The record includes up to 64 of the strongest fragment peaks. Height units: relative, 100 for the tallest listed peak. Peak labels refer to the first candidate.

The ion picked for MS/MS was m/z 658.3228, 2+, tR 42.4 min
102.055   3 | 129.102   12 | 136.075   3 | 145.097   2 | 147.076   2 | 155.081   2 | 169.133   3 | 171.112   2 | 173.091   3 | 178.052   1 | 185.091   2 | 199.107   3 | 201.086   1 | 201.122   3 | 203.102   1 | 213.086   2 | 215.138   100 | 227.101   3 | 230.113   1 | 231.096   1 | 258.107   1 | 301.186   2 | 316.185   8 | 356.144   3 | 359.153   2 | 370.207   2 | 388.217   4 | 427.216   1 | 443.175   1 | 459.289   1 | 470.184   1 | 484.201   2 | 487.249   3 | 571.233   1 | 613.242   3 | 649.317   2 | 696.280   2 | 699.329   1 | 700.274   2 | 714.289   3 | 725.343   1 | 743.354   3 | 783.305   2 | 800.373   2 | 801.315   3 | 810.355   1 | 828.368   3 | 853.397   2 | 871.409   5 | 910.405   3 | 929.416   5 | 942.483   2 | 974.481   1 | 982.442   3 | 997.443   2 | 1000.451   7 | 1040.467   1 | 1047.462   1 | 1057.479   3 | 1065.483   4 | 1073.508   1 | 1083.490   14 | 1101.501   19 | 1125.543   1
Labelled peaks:
- 215.138: y(2) +PV
- 316.185: y(3) +T
- 173.091: b(2) +AT
- 301.186: b(3) +K
- 388.217: b(4) +S
- 743.354: b(7) +PEE
- 800.373: b(8) +G
- 871.409: b(9) +A
- 1000.451: b(10) +E
- 1101.501: b(11) +T
- 427.216: y(4)-H2O
- 910.405: y(9)-H2O
- 997.443: y(10)-H2O
- 1125.543: y(11)-H2O
- 155.081: b(2)-H2O
- 370.207: b(4)-H2O
- 725.343: b(7)-H2O
- 853.397: b(9)-H2O
- 982.442: b(10)-H2O
- 1083.490: b(11)-H2O
- 145.097: a(2)
- 1073.508: a(11)
- 649.317: prec-H2O^2
- 171.112: int(TP-CO)
- 185.091: int(SP)
- 199.107: int(TP)
- 201.086: int(AE)
- 203.102: int(ET-CO)
- 213.086: int(ET-H2O)
- 227.101: int(PE)
- 231.096: int(ET)
- 258.107: int(EGA)
- 356.144: int(PEE)
- 359.153: int(GAET)
- 443.175: int(SPEE)
- 484.201: int(PEEGA)
- 613.242: int(PEEGAE)
- 102.055: immonium E
Best match: ATKSPEEGAETPV
Posterior probability: 99%
Next best: -
Modified residues: none | Monoisotopic mass: 1314.6303 Da | Share of listed intensity explained: 77% | Bonds covered: 8 of 12 | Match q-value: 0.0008 | Neutral mass: 1314.631 Da | Stretches of unproven order: A1-T2, P5-E7, P12-V13

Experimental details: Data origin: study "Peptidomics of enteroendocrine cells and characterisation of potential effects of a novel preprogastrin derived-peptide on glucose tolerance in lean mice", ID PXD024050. The sample was prepared from Mus musculus. Note that the peptides were measured with no protease digestion. Acquired on Q Exactive.